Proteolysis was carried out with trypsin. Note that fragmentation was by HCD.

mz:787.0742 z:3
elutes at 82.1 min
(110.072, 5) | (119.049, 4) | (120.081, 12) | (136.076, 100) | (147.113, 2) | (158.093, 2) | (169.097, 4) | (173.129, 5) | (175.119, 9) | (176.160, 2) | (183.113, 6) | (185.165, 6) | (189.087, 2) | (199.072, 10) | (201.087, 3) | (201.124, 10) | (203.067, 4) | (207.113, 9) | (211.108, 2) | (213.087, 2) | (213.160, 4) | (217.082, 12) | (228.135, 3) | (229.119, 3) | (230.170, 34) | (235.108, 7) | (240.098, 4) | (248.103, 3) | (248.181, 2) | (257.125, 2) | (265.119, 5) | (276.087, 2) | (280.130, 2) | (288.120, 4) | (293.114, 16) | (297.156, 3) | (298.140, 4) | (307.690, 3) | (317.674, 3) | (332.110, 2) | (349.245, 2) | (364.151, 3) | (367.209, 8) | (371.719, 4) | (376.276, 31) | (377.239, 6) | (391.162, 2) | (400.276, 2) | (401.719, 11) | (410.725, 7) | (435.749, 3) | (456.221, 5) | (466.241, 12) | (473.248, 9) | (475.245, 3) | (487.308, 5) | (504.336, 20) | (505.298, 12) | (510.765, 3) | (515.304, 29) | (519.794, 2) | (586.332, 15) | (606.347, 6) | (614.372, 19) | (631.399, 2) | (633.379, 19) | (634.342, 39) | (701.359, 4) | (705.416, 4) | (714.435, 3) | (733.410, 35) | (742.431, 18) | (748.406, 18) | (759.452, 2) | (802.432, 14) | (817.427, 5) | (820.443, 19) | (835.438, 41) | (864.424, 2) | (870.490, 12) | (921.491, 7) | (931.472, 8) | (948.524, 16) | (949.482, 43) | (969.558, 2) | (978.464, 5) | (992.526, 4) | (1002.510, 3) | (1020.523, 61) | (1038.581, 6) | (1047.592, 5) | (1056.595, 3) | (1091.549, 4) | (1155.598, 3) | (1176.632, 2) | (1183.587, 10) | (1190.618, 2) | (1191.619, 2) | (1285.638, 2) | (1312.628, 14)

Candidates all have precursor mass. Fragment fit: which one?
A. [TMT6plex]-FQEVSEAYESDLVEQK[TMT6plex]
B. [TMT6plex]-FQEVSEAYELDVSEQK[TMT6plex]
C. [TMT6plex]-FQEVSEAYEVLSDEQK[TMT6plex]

Best fit: C
Totals of matched b and y ions: 14 for A, 14 for B and 17 for C.

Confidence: secure, 99%
Assignments: 376.276 is y1, 504.336 is y2, 633.379 is y3, 748.406 is y4, 835.438 is y5, 948.524 is y6, 1047.592 is y7, 1176.632 is y8, 377.239 is b1, 505.298 is b2, 634.342 is b3, 733.410 is b4, 820.443 is b5, 949.482 is b6, 1020.523 is b7, 1183.587 is b8, 1312.628 is b9, 487.308 is y2-17, 817.427 is y5-18, 802.432 is b5-18, 931.472 is b6-18, 1002.510 is b7-18, 349.245 is a1, 606.347 is a3, 705.416 is a4, 921.491 is a6, 992.526 is a7, 1155.598 is a8, 173.129 is int. LS-28, 183.113 is int. LS-18, 185.165 is int. VL-28, 189.087 is int. SE-28, 199.072 is int. SE-18, 201.087 is int. EA, 201.124 is int. LS, 203.067 is int. SD, 207.113 is int. AY-28, 211.108 is int. EV-18, 213.160 is int. VL, 217.082 is int. SE, 229.119 is int. EV, 235.108 is int. AY, 265.119 is int. YE-28, 288.120 is int. SEA, 293.114 is int. YE, 332.110 is int. SDE, 364.151 is int. EAY, 120.081 is imm(F), 136.076 is imm(Y), 230.170 is cleaved tag